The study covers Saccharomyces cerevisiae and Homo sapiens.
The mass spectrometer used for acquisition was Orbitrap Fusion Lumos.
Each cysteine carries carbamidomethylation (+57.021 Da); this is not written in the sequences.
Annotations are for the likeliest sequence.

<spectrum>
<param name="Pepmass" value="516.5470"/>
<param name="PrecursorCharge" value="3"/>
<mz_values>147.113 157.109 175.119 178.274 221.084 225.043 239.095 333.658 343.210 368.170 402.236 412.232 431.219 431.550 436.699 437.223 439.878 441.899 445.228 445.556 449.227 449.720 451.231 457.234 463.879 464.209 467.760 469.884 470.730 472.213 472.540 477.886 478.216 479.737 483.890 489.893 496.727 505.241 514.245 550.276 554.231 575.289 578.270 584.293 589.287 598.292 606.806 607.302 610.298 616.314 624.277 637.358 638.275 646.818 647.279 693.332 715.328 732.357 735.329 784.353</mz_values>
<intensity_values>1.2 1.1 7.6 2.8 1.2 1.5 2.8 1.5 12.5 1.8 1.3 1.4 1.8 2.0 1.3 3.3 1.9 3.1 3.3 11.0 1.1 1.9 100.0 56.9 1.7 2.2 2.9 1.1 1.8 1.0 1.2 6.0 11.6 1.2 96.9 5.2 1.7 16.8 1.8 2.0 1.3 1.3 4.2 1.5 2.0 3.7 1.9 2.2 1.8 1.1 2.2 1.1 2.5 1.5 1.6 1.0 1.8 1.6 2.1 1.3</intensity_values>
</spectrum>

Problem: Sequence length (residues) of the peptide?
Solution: The peptide is 13 residues long.

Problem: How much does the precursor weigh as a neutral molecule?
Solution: 1546.619 Da; that is (m/z − 1.00728) times 3.

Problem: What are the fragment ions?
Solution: 175.12 -> y1, 343.21 -> y3, 333.66 -> y5++, 578.27 -> b6, 715.33 -> b7, 157.11 -> y1-H2O, 412.23 -> y4-H3PO4, 735.33 -> y6-H3PO4, 368.17 -> y6-H3PO4++, 436.70 -> y7-H3PO4++, 647.28 -> y12-H3PO4++, 784.35 -> b8-H3PO4, 470.73 -> b9-H3PO4++, 554.23 -> b10-H3PO4++, 638.28 -> b12-H3PO4++, 550.28 -> a6, 483.89 -> precursor-H3PO4+++

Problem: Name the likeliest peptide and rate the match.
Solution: RGGSGYHS[+79.9663]RS[+79.9663]PAR - confident, 99%

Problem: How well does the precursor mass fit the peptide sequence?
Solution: m/z (calc) = 516.5470; error = 0.0 ppm.

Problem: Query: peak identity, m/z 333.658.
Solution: It is y5++ at m/z 333.658: the last 5 residues (RSPAR), charge 2+.

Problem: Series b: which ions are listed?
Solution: b6 and b7.

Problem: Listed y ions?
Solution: y1, y3 and y5.